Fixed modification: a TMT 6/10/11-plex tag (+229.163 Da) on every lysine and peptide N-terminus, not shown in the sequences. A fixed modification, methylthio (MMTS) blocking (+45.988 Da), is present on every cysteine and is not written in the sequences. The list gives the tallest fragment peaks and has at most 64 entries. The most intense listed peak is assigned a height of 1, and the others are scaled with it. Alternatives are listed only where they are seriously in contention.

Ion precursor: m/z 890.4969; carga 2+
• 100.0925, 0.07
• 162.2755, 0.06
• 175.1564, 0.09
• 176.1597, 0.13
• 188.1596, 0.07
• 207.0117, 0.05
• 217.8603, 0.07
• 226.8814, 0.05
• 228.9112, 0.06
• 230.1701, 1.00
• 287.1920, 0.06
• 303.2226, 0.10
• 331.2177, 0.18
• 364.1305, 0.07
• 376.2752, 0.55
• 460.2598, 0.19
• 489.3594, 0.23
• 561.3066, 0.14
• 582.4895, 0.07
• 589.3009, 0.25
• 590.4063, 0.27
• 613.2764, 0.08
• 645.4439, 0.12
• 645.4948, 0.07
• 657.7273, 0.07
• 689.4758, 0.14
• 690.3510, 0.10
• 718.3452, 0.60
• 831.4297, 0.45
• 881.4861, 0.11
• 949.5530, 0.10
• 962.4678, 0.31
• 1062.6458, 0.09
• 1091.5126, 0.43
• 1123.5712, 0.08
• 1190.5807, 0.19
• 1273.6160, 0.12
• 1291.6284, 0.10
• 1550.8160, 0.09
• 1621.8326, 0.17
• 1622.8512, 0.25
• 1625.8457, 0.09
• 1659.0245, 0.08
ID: TEEELMEVTLK
ID confidence: very strong, 99%
Monoisotopic mass: 1778.9741 Da | Intensity explained: 74% | Backbone bonds with an ion: 10 of 10 | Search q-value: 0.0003 | Residues the ladder does not order: none
Peak labels: 376.2752 y1 +K, 489.3594 y2 +L, 590.4063 y3 +T, 689.4758 y4 +V, 949.5530 y6 +ME, 1062.6458 y7 +L, 331.2177 b1 +T, 460.2598 b2 +E, 589.3009 b3 +E, 718.3452 b4 +E, 831.4297 b5 +L, 962.4678 b6 +M, 1091.5126 b7 +E, 1190.5807 b8 +V, 1291.6284 b9 +T, 1273.6160 b9-H2O, 303.2226 a1, 561.3066 a3, 690.3510 a4, 881.4861 p-H2O²⁺, 230.1701 intact tag

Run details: The sample was sourced from Oryctolagus cuniculus. The sample: strain: New Zealand White; material: left ventricular myocardium; tmt channels: daunorubicin-treated and saline control, 3 animals each. Proteolysis was carried out with trypsin. Spectra were acquired by HCD fragmentation; the instrument was Q Exactive.